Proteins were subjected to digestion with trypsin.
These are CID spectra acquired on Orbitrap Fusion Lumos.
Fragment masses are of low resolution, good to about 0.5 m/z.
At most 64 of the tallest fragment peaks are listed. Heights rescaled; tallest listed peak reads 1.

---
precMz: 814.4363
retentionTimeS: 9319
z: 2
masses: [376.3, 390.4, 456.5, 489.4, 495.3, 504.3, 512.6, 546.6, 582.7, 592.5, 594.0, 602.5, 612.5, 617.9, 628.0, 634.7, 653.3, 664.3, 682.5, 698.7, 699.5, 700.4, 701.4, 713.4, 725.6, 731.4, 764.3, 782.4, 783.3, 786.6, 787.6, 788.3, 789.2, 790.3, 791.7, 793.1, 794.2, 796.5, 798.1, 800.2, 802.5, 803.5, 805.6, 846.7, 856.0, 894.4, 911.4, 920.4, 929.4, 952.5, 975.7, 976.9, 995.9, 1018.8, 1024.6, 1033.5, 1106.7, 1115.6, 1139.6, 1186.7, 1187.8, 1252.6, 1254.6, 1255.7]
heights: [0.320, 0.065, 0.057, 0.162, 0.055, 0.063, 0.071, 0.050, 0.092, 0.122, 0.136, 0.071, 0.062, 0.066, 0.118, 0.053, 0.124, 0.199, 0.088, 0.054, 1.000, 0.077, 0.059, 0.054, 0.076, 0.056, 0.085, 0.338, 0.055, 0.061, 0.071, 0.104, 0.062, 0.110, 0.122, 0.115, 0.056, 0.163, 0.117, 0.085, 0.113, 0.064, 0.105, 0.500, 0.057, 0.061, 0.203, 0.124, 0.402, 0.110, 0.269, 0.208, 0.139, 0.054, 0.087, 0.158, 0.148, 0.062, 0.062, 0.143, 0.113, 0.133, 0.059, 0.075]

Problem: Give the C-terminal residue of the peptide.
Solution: K, that is, lysine.

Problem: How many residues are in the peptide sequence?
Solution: The peptide is 11 residues long.

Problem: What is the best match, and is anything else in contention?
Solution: TYEQMEFPLLK[TMT6plex], near certain

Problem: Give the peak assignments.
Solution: 376.3 y1; 489.4 y2; 504.3 b4-H2O; 602.5 y3; 617.9 y8 2+; 653.3 b5; 682.5 y9 2+ or y4-NH3; 699.5 y4; 700.4 y4 isotope; 764.3 b6-H2O; 782.4 b6; 783.3 b6 isotope; 805.6 prec-H2O 2+; 846.7 y5; 911.4 b7-H2O; 929.4 b7; 975.7 y6; 1106.7 y7; 1139.6 b9; 1252.6 b10